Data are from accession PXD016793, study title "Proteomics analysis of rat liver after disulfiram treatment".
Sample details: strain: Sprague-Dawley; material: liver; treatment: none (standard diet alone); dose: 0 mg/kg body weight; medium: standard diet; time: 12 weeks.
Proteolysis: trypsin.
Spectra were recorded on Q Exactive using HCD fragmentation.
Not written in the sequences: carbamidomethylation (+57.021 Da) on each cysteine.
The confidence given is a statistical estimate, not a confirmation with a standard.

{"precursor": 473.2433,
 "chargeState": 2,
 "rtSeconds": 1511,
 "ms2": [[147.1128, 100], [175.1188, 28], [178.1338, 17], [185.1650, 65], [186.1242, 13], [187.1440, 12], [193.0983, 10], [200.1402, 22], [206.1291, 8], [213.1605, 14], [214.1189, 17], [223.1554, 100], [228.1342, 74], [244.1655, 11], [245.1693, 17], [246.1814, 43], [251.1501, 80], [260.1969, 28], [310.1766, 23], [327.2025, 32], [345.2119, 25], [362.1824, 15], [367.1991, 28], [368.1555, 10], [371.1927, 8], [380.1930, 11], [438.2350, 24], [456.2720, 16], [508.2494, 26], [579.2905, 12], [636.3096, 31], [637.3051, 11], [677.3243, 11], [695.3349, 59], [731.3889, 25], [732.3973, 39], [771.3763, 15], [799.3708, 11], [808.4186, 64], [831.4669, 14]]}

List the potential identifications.
HLEQAGYK - almost certain

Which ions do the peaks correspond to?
{"147.1128": "y_1", "223.1554": "a_2", "251.1501": "b_2", "808.4186": "y_7", "695.3349": "y_6", "636.3096": "b_6", "367.1991": "y_3", "508.2494": "b_4", "438.2350": "y_4", "310.1766": "y_2", "771.3763": "a_7", "362.1824": "b_3-H2O", "579.2905": "b_5", "677.3243": "y_6-H2O", "380.1930": "b_3", "799.3708": "b_7", "371.1927": "internal LEQ"}

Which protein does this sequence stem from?
Phosphomannomutase (Pmm2, B5DF46), residues 191 to 198.

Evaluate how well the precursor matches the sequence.
Theory gives m/z 473.2431; the error is then +0.5 ppm.